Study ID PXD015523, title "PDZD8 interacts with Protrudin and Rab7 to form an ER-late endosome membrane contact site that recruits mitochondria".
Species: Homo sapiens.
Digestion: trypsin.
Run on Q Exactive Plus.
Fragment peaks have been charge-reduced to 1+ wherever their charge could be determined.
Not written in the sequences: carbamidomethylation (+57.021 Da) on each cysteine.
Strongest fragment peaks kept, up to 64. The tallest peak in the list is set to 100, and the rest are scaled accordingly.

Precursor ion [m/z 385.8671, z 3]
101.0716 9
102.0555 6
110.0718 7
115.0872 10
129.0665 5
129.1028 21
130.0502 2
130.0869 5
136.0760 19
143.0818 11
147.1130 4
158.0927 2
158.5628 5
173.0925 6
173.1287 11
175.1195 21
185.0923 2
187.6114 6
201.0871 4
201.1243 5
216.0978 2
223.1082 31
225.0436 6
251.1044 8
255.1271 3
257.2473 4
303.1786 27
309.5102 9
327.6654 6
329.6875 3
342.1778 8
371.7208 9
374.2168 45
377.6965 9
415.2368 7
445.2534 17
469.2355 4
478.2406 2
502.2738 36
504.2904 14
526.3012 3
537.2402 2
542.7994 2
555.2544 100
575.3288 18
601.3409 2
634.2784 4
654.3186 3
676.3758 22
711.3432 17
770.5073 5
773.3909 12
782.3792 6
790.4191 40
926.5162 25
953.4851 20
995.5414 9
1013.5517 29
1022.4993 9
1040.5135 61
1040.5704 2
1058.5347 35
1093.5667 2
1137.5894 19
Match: PGREDVGAAGAR
Conf.: 0.99
Mass error: +0.2 ppm; Matched intensity: 43%; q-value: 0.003; Protein match: Retinitis pigmentosa 9 protein (RP9, Q8TA86); Observed mass: 1154.579 Da
Assignments: 175.1195 y1, 303.1786 y3, 374.2168 y4, 187.6114 y4^2, 445.2534 y5, 502.2738 y6, 601.3409 y7, 1058.5347 y11, 555.2544 b5, 654.3186 b6, 327.6654 b6^2, 711.3432 b7, 782.3792 b8, 158.0927 y1-NH3, 537.2402 b5-H2O, 101.0716 int GA-CO, 115.0872 int AA-CO, 129.0665 int GA, 143.0818 int AA, 102.0555 imm. E